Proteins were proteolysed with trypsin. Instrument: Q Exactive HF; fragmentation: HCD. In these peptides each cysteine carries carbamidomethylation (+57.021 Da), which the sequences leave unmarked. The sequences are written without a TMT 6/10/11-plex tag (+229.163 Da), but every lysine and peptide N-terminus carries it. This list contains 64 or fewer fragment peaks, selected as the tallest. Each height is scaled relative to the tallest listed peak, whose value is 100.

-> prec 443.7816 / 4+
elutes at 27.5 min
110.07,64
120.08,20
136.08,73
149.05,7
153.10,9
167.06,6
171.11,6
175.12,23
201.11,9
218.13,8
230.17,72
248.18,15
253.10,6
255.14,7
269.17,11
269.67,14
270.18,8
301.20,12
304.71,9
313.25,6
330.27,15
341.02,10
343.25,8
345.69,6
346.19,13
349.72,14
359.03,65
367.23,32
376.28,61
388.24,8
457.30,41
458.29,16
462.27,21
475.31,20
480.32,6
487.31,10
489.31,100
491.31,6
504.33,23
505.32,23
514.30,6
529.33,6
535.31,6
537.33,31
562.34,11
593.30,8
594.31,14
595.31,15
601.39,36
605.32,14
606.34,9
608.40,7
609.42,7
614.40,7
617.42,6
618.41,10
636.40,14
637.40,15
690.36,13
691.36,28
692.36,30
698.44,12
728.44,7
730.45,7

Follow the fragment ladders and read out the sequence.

For the precursor at m/z 443.7816 in charge state 4+, the neutral mass is 1771.097 Da.

Beginning at water plus a proton (19.018), read the y ions from the C-terminus:
y1 376.28: +357.26 = K(+229.16)
y2 504.33: +128.05 = Q
y3 601.39: +97.06 = P
y4 698.44: +97.05 = P
Remaining mass between the last y ion and MH+: 1073.66 = residues left unassigned

Start at 1.007 (a proton) and follow the b series from the N-terminus:
b1 343.25: +342.24 = L/I with the terminal +229.16
b2 457.30: +114.05 = N

Given the precursor mass, the b ion at 457.30 and the y ion at 698.44 break bonds that are 617.37 apart: residues left unassigned

These singly charged ions give only part of the sequence: LN[gap 617.37]PPQK. L = Leu or Ile.

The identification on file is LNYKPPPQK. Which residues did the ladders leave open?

Gap 617.37 -> YK[TMT6plex]P (617.374)
The peptide's calculated mass is 1771.096 Da.

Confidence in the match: 0.99
Interpreted peaks:
136.08  Imm-Y
230.17  cleaved tag
301.20  y3++
343.25  b1
349.72  y4++
376.28  y1
457.30  b2
487.31  y2-NH3
489.31  b4++
504.33  y2
529.33  b5-NH3++
601.39  y3
698.44  y4